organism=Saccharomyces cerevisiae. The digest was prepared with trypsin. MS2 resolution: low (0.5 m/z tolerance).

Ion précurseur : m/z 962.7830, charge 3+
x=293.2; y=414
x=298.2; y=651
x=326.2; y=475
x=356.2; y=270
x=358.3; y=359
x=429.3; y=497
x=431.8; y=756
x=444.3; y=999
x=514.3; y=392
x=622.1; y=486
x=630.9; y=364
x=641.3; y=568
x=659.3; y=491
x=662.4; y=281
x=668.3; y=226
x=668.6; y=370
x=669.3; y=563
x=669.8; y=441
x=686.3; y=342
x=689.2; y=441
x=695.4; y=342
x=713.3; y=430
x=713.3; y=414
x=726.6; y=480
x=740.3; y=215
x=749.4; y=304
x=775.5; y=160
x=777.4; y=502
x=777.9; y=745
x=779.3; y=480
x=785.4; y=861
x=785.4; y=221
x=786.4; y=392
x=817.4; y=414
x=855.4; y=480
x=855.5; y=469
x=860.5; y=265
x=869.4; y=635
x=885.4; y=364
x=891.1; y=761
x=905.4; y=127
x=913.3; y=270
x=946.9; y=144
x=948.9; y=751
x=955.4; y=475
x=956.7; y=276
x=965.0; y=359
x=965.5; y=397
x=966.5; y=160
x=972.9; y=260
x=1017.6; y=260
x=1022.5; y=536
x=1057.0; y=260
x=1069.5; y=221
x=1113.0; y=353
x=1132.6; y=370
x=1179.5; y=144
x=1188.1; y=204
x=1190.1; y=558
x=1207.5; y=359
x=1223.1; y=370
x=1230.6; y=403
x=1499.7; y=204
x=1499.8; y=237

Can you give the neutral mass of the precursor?
2885.327 Da, the result of (m/z minus 1.00728) times 3.

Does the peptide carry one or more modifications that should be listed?
No, none to report.

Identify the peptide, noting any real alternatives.
TDPISGDVYQEEYEQDNQLAFSLPK
Est. probability: 0.99
Not ruled out: nothing close

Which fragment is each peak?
[(444.3, "y4"), (514.3, "b5"), (662.4, "y6"), (686.3, "b7"), (695.4, "y12++"), (740.3, "b13-H2O++"), (749.4, "b13++"), (775.5, "y7"), (785.4, "b8"), (956.7, "parent-H2O+++"), (1017.6, "y9"), (1113.0, "b19++"), (1132.6, "y10"), (1230.6, "y21++")]